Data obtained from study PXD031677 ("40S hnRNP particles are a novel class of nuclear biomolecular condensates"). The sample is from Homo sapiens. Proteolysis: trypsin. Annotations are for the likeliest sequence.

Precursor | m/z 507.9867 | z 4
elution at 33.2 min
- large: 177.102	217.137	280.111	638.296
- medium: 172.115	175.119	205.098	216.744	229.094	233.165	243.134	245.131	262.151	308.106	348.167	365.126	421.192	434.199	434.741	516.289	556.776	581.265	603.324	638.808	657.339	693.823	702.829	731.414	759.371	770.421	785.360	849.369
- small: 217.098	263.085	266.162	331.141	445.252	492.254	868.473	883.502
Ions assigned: 175.119 y1 | 445.252 y4 | 516.289 y5 | 603.324 y6 | 731.414 y7 | 868.473 y8 | 434.741 y8++ | 492.254 y9++ | 556.776 y10++ | 702.829 y12++ | 759.371 y13++ | 205.098 b2 | 365.126 b3 | 693.823 y12-H2O++ | 177.102 a2 | 243.134 int. LE | 266.162 int. HK | 280.111 int. FC[Carbamidomethyl]-CO | 308.106 int. FC[Carbamidomethyl] | 421.192 int. C[Carbamidomethyl]FL
Peptide candidates:
1. GFC[Carbamidomethyl]FLEYEDHKSAAQAR (prob. 99%)
Intensity explained: 53% | Backbone bonds with an ion: 12 of 16 | From protein: Heterogeneous nuclear ribonucleoprotein R (HNRNPR, O43390) | Measured neutral mass: 2027.918 Da | Stretches of unproven order: G1-F2, E6-Y7, A14-A16